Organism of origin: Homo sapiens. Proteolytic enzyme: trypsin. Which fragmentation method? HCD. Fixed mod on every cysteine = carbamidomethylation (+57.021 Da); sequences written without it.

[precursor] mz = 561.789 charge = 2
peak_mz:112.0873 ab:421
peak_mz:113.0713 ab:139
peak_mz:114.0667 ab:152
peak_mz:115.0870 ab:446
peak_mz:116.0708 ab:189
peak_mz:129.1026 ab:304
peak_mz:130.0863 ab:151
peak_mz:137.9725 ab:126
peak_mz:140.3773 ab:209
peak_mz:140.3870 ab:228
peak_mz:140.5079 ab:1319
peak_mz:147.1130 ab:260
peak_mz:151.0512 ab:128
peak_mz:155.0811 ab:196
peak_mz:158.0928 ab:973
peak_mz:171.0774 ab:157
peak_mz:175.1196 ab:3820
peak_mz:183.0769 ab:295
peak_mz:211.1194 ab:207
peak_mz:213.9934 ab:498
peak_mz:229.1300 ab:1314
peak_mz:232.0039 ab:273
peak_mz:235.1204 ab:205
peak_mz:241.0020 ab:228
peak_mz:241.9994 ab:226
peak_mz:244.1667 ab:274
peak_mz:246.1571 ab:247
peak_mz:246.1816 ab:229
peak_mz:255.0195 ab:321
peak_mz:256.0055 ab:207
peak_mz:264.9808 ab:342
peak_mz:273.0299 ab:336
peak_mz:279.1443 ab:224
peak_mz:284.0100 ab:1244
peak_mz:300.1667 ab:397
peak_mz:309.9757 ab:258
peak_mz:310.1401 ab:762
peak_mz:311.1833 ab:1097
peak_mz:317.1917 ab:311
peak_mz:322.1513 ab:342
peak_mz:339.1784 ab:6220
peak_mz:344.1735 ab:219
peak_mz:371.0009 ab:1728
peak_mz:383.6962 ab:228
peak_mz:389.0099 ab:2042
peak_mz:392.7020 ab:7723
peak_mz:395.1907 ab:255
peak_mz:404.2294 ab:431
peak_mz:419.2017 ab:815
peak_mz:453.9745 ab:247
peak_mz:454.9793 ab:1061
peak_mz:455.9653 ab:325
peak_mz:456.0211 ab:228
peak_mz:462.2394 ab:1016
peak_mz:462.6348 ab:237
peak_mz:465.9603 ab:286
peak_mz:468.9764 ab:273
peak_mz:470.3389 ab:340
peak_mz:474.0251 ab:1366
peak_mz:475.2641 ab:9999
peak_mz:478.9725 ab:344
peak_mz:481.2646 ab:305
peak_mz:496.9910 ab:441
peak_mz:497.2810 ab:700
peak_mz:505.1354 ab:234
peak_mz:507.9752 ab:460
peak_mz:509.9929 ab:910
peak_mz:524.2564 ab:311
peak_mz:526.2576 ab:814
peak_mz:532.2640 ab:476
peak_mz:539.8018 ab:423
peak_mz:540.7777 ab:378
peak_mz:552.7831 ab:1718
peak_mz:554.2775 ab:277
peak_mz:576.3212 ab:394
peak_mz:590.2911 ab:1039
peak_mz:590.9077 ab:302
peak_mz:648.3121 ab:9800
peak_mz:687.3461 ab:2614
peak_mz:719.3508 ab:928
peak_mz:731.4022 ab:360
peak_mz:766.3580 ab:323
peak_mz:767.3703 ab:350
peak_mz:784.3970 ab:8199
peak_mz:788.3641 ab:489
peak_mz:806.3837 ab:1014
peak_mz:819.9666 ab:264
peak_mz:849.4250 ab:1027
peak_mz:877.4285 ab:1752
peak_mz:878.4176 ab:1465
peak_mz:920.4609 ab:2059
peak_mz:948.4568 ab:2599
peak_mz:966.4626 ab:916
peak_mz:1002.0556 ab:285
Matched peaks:
m/z 175.1196: y(1)
m/z 246.1571: y(2)
m/z 317.1917: y(3)
m/z 404.2294: y(4)
m/z 475.2641: y(5)
m/z 590.2911: y(6)
m/z 687.3461: y(7)
m/z 344.1735: y(7)(2+)
m/z 784.3970: y(8)
m/z 392.7020: y(8)(2+)
m/z 183.0769: b(2)
m/z 339.1784: b(3)
m/z 648.3121: b(6)
m/z 719.3508: b(7)
m/z 806.3837: b(8)
m/z 948.4568: b(10)
m/z 158.0928: y(1)-NH3
m/z 229.1300: y(2)-NH3
m/z 300.1667: y(3)-NH3
m/z 767.3703: y(8)-NH3
m/z 383.6962: y(8)-H2O(2+)
m/z 462.2394: y(9)-NH3(2+)
m/z 322.1513: b(3)-NH3
m/z 419.2017: b(4)-NH3
m/z 788.3641: b(8)-H2O
m/z 155.0811: a(2)
m/z 311.1833: a(3)
m/z 920.4609: a(10)
m/z 552.7831: prec-H2O(2+)
m/z 310.1401: int(PPD)
m/z 112.0873: imm. R-NH3
First choice: [Gln->pyro-Glu]-QARPPDASAAR [99%]
Protein: Protein Wiz (WIZ, O95785)
Residues: 1539-1549
Species: Homo sapiens